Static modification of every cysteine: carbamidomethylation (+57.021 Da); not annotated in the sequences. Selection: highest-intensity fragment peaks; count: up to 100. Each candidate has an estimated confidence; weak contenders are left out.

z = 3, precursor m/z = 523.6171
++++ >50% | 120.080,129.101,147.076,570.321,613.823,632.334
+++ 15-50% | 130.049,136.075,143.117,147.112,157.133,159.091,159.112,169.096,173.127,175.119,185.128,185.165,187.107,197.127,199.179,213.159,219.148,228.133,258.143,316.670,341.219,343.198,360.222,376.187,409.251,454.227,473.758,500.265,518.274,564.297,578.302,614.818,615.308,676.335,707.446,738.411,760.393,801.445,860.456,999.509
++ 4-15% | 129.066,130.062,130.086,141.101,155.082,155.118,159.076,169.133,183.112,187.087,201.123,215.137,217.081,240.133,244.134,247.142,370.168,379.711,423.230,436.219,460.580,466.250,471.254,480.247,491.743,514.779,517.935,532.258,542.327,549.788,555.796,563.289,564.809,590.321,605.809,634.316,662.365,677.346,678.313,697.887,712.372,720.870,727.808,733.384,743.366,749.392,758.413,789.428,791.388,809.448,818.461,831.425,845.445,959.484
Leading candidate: no confident match
Measured neutral mass: 1567.829 Da

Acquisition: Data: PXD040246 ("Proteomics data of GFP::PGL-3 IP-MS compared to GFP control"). The sample is from Caenorhabditis elegans. Conditions of this sample: material: embryos; treatment: heat stress (26 °C); extract: GFP-Trap immunoprecipitation. Enzymatic digestion was performed using trypsin. The instrument was Orbitrap Exploris 480, and the fragmentation method was HCD.